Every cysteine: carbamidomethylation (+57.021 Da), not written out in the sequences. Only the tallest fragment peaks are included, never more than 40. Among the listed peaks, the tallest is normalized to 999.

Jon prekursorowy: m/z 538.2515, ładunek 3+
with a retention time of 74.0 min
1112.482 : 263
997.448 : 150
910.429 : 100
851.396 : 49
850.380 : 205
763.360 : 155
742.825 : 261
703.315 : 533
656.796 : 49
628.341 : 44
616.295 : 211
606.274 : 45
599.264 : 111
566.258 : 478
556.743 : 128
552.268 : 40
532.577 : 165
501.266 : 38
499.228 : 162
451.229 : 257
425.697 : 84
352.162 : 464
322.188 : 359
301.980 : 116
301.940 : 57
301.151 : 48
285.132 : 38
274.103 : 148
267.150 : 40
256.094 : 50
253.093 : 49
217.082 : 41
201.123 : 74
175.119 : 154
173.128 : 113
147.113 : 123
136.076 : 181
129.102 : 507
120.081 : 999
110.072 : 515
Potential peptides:
- KGDTVDFFHDEFR, 0.99
Modified residues: none; Chemical formula: C73H101N19O23; Theoretical neutral mass: 1611.7318 Da; Error: +0.6 ppm; Share of listed intensity explained: 85%; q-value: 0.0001
What each peak is: 175.119: y1, 322.188: y2, 451.229: y3, 566.258: y4, 703.315: y5, 352.162: y5++, 850.380: y6, 425.697: y6++, 997.448: y7, 499.228: y7++, 1112.482: y8, 556.743: y8++, 606.274: y9++, 656.796: y10++, 742.825: y12++, 301.151: b3, 501.266: b5, 616.295: b6, 763.360: b7, 910.429: b8, 599.264: b6-NH3, 532.577: precursor-NH3+++, 173.128: int. TV-CO, 201.123: int. TV, 217.082: int. DT, 253.093: int. HD, 256.094: int. GDT-H2O, 274.103: int. GDT, 285.132: int. FH, 110.072: imm(H), 120.081: imm(F)

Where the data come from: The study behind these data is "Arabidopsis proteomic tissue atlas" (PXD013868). The sample is from Arabidopsis thaliana. Recorded for this sample: strain: Columbia-0; genotype: wild type. Enzymatic digestion was performed using trypsin. Instrument used: Q Exactive HF. Fragmentation used: HCD.